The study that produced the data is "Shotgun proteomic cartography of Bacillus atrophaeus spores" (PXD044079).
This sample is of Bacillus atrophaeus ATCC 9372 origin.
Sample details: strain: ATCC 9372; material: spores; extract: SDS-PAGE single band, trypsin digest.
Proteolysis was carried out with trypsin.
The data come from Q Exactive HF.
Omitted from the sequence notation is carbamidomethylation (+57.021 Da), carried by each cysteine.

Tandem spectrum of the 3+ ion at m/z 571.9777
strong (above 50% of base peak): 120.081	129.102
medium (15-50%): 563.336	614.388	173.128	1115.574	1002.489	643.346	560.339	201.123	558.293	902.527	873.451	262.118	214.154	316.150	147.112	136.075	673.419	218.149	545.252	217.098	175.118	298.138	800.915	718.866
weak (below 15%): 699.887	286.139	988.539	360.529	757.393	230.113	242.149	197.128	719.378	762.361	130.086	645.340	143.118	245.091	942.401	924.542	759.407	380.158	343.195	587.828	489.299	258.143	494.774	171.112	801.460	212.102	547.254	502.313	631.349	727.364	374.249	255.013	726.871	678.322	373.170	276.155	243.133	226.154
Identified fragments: a2 = 173.128; y1 = 175.118; b2 = 201.123; internal DLG = 286.139; b3-18 = 298.138; b3 = 316.150; internal SDLG = 373.170; y3 = 374.249; y4 = 502.313; y9^2 = 558.293; y5 = 631.349; y11^2 = 643.346; y12^2 = 699.887; y13^2 = 757.393; y6 = 759.407; y14^2 = 800.915; y7 = 873.451; y8 = 1002.489; y9 = 1115.574
Sequence: LSDLGILENQEQAKR
Reliability: 0.99
Modifications: none; Chemical formula: C72H124N22O26; Theoretical neutral mass: 1712.9057 Da; Matched intensity: 33%; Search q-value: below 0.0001; Taxon: Bacillus atrophaeus; Measured neutral mass: 1712.911 Da